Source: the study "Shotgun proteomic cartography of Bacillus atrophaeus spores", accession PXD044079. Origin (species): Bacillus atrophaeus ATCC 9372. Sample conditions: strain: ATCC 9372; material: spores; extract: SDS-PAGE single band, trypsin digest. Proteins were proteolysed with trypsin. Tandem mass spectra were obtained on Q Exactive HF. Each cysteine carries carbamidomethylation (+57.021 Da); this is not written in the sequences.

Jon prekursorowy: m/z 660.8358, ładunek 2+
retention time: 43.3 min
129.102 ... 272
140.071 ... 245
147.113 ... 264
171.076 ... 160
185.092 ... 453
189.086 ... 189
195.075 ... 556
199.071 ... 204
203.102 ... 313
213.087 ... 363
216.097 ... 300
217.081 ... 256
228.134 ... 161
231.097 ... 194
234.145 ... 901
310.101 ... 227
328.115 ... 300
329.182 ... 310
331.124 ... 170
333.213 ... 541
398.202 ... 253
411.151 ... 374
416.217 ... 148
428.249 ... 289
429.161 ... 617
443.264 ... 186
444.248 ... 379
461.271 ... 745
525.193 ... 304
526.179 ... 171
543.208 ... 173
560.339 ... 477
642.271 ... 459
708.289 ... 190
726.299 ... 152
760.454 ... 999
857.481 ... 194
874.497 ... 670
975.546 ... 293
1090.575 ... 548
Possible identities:
* ETDTNVTVQVSK (0.99)
Chemical formula: C54H93N15O23
Monoisotopic mass: 1319.6569 Da
Precursor mass error: +0.1 ppm
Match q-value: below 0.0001
Protein: Lipoprotein (BATR1942_00260, A0ABN3Z639)
Position in protein: 155-166
Residues the ladder does not order: E1-T2, V6-T7
Peak assignments: 147.113 -> y(1) | 234.145 -> y(2) | 333.213 -> y(3) | 461.271 -> y(4) | 560.339 -> y(5) | 760.454 -> y(7) | 874.497 -> y(8) | 975.546 -> y(9) | 1090.575 -> y(10) | 231.097 -> b(2) | 129.102 -> y(1)-H2O | 443.264 -> y(4)-H2O | 444.248 -> y(4)-NH3 | 213.087 -> b(2)-H2O | 328.115 -> b(3)-H2O | 429.161 -> b(4)-H2O | 543.208 -> b(5)-H2O | 642.271 -> b(6)-H2O | 203.102 -> a(2) | 189.086 -> int. TD-CO | 199.071 -> int. TD-H2O | 216.097 -> int. TN | 217.081 -> int. TD | 228.134 -> int. VQ | 329.182 -> int. TVQ | 331.124 -> int. DTN | 416.217 -> int. TNVT | 428.249 -> int. VTVQ